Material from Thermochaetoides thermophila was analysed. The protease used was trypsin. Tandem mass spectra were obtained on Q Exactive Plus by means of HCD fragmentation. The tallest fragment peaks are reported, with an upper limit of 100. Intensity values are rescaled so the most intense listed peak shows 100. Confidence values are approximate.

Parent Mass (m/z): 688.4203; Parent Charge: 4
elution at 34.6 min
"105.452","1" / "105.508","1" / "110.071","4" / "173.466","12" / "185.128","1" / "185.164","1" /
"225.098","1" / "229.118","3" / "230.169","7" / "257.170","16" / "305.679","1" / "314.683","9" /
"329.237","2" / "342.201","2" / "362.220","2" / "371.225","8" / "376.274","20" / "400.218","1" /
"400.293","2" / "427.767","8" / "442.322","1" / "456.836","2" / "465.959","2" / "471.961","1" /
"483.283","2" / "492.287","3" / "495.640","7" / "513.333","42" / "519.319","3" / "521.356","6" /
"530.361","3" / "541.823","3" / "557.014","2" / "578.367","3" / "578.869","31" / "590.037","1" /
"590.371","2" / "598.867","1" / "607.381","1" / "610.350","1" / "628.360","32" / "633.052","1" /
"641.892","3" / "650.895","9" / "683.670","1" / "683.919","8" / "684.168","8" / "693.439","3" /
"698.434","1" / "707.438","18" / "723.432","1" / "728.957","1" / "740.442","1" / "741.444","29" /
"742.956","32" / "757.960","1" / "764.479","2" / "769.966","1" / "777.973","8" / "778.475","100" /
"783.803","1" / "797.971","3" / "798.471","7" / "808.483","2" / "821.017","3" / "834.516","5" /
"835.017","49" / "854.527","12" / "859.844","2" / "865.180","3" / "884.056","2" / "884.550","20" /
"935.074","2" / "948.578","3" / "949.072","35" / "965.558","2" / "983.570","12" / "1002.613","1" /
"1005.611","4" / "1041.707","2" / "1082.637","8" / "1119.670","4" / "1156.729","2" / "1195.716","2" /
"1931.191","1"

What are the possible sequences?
{"(tmt)-VLK(tmt)LEN(deam)GSLAAIVEIIDHK(tmt)": "secure, 99%"}

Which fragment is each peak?
- Imm-H, 110.071
- internal LA, 185.128
- internal VE, 229.118
- cleaved tag, 230.169
- y2(2+), 257.170
- y3-H2O(2+), 305.679
- y3(2+), 314.683
- b1, 329.237
- internal IVE, 342.201
- y4-H2O(2+), 362.220
- y4(2+), 371.225
- y1, 376.274
- b3(2+), 400.293
- y5(2+), 427.767
- b2, 442.322
- b4(2+), 456.836
- y6-H2O(2+), 483.283
- y6(2+), 492.287
- y2, 513.333
- b5(2+), 521.356
- y7(2+), 541.823
- b6(2+), 578.869
- b7-NH3(2+), 598.867
- b7(2+), 607.381
- y3-H2O, 610.350
- y3, 628.360
- b8-H2O(2+), 641.892
- b8(2+), 650.895
- precursor-H2O(4+), 683.919
- precursor-NH3(4+), 684.168
- b9-H2O(2+), 698.434
- b9(2+), 707.438
- y4-H2O, 723.432
- y4, 741.444
- b10(2+), 742.956
- b11-NH3(2+), 769.966
- b11(2+), 778.475
- y13(2+), 797.971
- b12(2+), 835.017
- y5, 854.527
- b13(2+), 884.550
- b14(2+), 949.072
- y6-H2O, 965.558
- y6, 983.570
- b15(2+), 1005.611
- b5, 1041.707
- y7, 1082.637
- b17(2+), 1119.670
- b6, 1156.729
- y8, 1195.716

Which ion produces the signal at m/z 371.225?
The peak at m/z 371.225 belongs to y4(2+), i.e. the last 4 residues (IDHK), charge 2+.

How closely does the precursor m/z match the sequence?
Since the calculated m/z is 688.4213, the error works out to -1.5 ppm.